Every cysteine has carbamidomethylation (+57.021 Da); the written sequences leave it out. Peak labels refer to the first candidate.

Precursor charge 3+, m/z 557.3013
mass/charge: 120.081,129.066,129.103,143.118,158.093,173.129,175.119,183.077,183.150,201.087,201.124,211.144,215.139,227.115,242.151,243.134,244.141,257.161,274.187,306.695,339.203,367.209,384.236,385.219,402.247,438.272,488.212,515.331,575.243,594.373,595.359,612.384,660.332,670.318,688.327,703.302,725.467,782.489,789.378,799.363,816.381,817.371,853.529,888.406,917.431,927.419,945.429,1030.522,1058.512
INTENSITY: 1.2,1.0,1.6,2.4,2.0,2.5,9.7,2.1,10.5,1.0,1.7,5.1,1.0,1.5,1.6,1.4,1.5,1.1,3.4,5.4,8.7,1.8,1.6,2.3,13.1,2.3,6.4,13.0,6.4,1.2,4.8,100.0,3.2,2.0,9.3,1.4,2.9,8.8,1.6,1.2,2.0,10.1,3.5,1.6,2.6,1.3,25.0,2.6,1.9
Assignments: 175.119: y_1 +R, 274.187: y_2 +V, 402.247: y_3 +Q, 515.331: y_4 +L, 612.384: y_5 +P, 306.695: y_5++, 725.467: y_6 +L, 782.489: y_7 +G, 853.529: y_8 +A, 244.141: b_2 +SR, 488.212: b_4 +ED, 575.243: b_5 +S, 688.327: b_6 +L, 817.371: b_7 +E, 888.406: b_8 +A, 945.429: b_9 +G, 1058.512: b_10 +L, 158.093: y_1-NH3, 257.161: y_2-NH3, 384.236: y_3-H2O, 385.219: y_3-NH3, 595.359: y_5-NH3, 227.115: b_2-NH3, 670.318: b_6-H2O, 799.363: b_7-H2O, 927.419: b_9-H2O, 660.332: a_6, 789.378: a_7, 917.431: a_9, 1030.522: a_10, 129.066: int. AG, 173.129: int. SL-CO, 183.077: int. EA-H2O, 183.150: int. LP-CO, 201.087: int. EA, 201.124: int. SL, 211.144: int. LP, 215.139: int. LE-CO, 242.151: int. LQ, 243.134: int. LE, 339.203: int. PLQ, 438.272: int. PLQV
Top hit: SREDSLEAGLPLQVR, probability 0.99
Molecular formula: C70H120N22O25 | Matched intensity: 96% | Source protein: Chromogranin-A (CHGA, P10645) | Measured neutral mass: 1668.882 Da

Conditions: organism=Homo sapiens. Fragmentation technique: HCD.